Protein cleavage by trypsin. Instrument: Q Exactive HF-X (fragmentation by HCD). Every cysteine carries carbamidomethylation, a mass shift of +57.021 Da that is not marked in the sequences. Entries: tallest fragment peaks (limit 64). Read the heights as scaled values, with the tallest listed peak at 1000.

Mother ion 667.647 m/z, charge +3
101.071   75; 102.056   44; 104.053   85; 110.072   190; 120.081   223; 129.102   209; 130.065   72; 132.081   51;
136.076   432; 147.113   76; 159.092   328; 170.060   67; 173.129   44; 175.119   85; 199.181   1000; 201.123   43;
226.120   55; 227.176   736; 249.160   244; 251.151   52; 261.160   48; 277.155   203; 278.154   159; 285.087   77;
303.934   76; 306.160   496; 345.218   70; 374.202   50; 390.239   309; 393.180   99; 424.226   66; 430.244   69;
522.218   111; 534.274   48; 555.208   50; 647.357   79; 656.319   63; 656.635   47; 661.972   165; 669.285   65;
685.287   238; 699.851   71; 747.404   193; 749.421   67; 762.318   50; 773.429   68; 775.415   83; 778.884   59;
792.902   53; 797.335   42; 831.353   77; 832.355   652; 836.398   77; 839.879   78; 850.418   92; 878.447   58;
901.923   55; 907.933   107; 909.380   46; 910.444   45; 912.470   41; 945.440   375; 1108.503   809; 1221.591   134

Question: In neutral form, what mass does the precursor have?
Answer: From (m/z − 1.00728) × 3 we get 1999.919 Da.

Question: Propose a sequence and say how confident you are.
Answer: WDDSVTHTFHQLLDMR
Conf.: almost certain, 99%

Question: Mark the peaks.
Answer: imm Q at 101.07, imm M at 104.05, imm H at 110.07, imm F at 120.08, imm W at 159.09, y1 at 175.12, y2 at 306.16, y4 at 534.27, y5 at 647.36, p-NH3^3 at 661.97, b11-NH3^2 at 669.29, y11^2 at 699.85, y6 at 775.42, y13^2 at 792.90, b14-NH3^2 at 839.88, y14^2 at 850.42, y15^2 at 907.93, y7 at 912.47
Probable second peptide in the scan: ILYLFYEDMK [z=2] - y1 at 147.11, b2 at 227.18, y2 at 278.15, b3 at 390.24, y3 at 393.18, y5 at 685.29, y6 at 832.36, y7 at 945.44, y8 at 1108.50, y9 at 1221.59